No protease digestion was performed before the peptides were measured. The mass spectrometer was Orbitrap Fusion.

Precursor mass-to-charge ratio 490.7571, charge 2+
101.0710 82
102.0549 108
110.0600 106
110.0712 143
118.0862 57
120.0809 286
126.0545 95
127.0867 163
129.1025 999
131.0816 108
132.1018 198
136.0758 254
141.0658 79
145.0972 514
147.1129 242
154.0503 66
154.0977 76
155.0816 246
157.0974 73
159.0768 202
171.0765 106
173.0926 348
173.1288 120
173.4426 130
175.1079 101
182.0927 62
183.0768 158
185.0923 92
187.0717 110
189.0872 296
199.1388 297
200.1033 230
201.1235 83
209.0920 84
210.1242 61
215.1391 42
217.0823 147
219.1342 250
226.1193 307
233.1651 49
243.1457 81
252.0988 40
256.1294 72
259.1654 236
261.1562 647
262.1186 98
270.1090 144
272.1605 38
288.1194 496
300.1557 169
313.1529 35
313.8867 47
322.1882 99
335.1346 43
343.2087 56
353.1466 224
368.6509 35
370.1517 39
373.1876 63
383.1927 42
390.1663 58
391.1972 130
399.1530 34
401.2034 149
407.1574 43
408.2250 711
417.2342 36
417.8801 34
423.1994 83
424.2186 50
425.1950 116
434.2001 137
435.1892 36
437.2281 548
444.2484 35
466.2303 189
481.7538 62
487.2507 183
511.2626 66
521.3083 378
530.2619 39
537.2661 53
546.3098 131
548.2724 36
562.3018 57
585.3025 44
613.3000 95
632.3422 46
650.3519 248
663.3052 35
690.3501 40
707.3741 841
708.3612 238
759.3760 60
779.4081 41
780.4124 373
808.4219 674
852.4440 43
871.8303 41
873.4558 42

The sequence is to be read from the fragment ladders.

For the precursor at m/z 490.7571 in charge state 2+, the neutral mass is 979.500 Da.

y series | from C-terminus | start H2O + H+ (19.018):
y1 147.1129: +128.0951 = K
y2 261.1562: +114.0433 = N
y3 408.2250: +147.0688 = F
y4 521.3083: +113.0833 = L/I
y5 650.3519: +129.0436 = E
y6 707.3741: +57.0222 = G
y7 808.4219: +101.0478 = T
From the last y ion to the whole peptide (MH+): 172.09 = possibly A + T

Together the steps give <gap 172.09>TGELFNK, with each open stretch written as its mass. Read L as L or I.

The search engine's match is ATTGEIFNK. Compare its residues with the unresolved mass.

172.09: AT, 172.085 by calculation
The whole peptide comes to 979.497 Da, against 979.500 measured.

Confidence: confident
Peaks accounted for:
* 129.1025 = y1-H2O
* 707.3741 = y6
* 408.2250 = y3
* 808.4219 = y7
* 261.1562 = y2
* 145.0972 = a2
* 288.1194 = internal TGE
* 521.3083 = y4
* 173.0926 = b2
* 120.0809 = imm. F
* 650.3519 = y5
* 155.0816 = b2-H2O
* 147.1129 = y1
* 300.1557 = internal GEI
* 401.2034 = internal TGEI
* 270.1090 = internal TGE-H2O
* 391.1972 = y3-NH3
* 102.0549 = imm. E
* 243.1457 = y2-H2O
* 256.1294 = b3-H2O
* 481.7538 = prec-H2O++
* 632.3422 = y5-H2O
* 690.3501 = y6-NH3
* 313.1529 = b4-H2O